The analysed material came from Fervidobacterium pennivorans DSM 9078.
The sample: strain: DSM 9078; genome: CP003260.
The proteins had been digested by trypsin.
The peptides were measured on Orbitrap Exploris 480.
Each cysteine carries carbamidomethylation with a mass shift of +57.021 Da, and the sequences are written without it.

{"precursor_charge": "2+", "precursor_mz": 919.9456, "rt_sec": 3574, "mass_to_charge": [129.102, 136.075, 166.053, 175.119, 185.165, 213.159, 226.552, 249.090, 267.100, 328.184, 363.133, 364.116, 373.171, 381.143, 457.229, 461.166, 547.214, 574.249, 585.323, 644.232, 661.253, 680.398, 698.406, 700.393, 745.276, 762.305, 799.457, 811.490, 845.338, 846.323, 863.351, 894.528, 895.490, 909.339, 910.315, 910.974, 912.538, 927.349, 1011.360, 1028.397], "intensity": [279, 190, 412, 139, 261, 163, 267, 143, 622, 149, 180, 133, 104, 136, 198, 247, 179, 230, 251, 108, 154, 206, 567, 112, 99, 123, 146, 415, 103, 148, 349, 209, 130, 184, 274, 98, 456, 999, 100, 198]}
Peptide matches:
1) LVDEKILTPGDNYNTM[Oxidation] - 0.99
Modified residues: oxidation on M16
Theoretical neutral mass: 1837.8768 Da
Precursor error: -0.1 ppm
Share of listed intensity explained: 75%
Protein: Maltose-binding periplasmic protein (Ferpe_0984, H9UC51)
Position in protein: 218-233
Taxon: Fervidobacterium pennivorans
Neutral mass: 1837.877 Da
Cleavage: one end was not made by the enzyme
Order not shown by the fragments: L1-V2, P9-Y13
Fragment matches:
y1 166.053
y2 267.100
y3 381.143
y8 927.349
y9 1028.397
b2 213.159
b3 328.184
b4 457.229
b5 585.323
b6 698.406
b7 811.490
b8 912.538
y2-H2O 249.090
y3-H2O 363.133
y3-NH3 364.116
y8-CH4SO 863.351
y8-H2O 909.339
y8-NH3 910.315
b6-H2O 680.398
b8-H2O 894.528
a2 185.165
int. DEK 373.171
int. PGDNY 547.214
int. PGDNYN 661.253
immonium Y 136.075